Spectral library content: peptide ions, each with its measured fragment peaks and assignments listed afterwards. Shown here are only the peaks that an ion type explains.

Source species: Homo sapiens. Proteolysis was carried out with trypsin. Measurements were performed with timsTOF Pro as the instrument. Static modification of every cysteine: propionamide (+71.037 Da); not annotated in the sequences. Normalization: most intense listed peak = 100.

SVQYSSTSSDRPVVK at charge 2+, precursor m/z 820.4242
315.170|100 "b3"
478.225|33 "b4"
565.257|37 "b5"
581.809|45 "y11++"
598.406|71 "y5"
689.327|25 "b13-NH3++"
718.350|29 "y13-H2O++"
727.368|29 "y13++"
727.865|30 "y13++ isotope"
728.366|31 "y13++ 2nd isotope"
747.370|46 "b14++"
753.343|28 "b7"
811.911|46 "precursor-NH3++"
887.488|43 "y8"
1162.609|32 "y11"
1325.667|29 "y12"
Certainty: almost certain, 99%